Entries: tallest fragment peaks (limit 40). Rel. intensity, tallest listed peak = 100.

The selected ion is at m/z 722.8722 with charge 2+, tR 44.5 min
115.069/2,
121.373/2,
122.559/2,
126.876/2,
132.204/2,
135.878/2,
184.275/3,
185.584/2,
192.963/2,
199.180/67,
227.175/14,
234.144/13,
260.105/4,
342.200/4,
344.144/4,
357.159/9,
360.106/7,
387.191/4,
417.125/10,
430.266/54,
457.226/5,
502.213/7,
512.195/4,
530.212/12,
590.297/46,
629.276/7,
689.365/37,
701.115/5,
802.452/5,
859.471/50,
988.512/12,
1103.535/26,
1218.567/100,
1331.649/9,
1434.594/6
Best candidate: IIDDEGIVC[Carbamidomethyl]PVSK, confident
Modified residues: carbamidomethylation on C9; Calculated monoisotopic mass: 1443.7279 Da; Error: +1.3 ppm; Matched intensity: 88%; Bond coverage: 10 of 12; From protein: Glycine--tRNA ligase (glyQS, P67034); Location: 129-141; Organism: Staphylococcus aureus; Observed mass: 1443.730 Da; Order not shown by the fragments: P10-V11, S12-K13
Matched peaks:
1218.567,y11
199.180,a2
430.266,y4
859.471,y8
590.297,y5
689.365,y6
1103.535,y10
227.175,b2
234.144,y2
988.512,y9
417.125,int DDEG
357.159,int VC[Carbamidomethyl]P
1331.649,y12
360.106,int DDE
802.452,y7
457.226,b4
344.144,int IDD
260.105,int VC[Carbamidomethyl]
342.200,b3

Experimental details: Organism(s): Staphylococcus aureus. Digestion enzyme: trypsin. Instrument = Orbitrap Fusion Lumos.